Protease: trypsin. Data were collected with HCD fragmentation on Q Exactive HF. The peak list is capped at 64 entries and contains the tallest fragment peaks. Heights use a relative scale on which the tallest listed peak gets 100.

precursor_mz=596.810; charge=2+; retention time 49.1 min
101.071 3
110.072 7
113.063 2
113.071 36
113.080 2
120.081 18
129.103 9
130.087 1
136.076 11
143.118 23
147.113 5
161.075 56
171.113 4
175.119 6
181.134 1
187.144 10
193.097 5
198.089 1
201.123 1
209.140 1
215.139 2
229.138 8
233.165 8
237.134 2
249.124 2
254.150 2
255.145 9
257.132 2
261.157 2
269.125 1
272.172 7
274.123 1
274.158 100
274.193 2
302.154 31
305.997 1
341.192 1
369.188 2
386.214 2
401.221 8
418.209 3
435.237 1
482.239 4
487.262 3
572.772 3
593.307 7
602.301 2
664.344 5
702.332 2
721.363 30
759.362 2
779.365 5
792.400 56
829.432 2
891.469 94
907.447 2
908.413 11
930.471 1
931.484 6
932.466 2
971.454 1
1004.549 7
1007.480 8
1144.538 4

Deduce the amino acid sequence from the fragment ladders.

With a charge of 2+, the precursor at m/z 596.810 amounts to 1191.605 Da as a neutral molecule.

The y ladder begins at 19.018 (water plus a proton) and is read from the C-terminus:
y1 175.119: +156.101 = R
y2 272.172: +97.053 = P
y3 435.237: +163.065 = Y
y5 593.307: +158.070 = perhaps A + S, or G + T (order unknown)
y6 664.344: +71.037 = A
y7 721.363: +57.019 = G
y8 792.400: +71.037 = A
y9 891.469: +99.069 = V
y10 1004.549: +113.080 = L/I
How far from the last y ion to MH+? 188.06 = M with the terminal +57.02

b ladder, starting at 1.007 for a proton, read from the N-terminus:
b(n) 302.154: +301.147 = a gap (residues unknown)
b(n) 401.221: +99.067 = V

Partial sequence: [Carbamidomethyl]-MLVAGA<gap 158.070>YPR. Any L could be I.

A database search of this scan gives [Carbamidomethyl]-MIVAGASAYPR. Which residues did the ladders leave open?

158.070: SA, 158.069 by calculation
Calculated mass 1191.607 Da; observed 1191.605 Da.

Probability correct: 0.85
Could also be: M[Carbamidomethyl]IVAGASAYPR 0.05
Identified fragments (top candidate): 175.119 is y_1; 272.172 is y_2; 435.237 is y_3; 593.307 is y_5; 664.344 is y_6; 721.363 is y_7; 792.400 is y_8; 891.469 is y_9; 1004.549 is y_10; 302.154 is b_2; 401.221 is b_3; 255.145 is y_2-NH3; 418.209 is y_3-NH3; 161.075 is a_1; 274.158 is a_2; 143.118 is internal VA-CO; 171.113 is internal VA; 136.076 is imm(Y)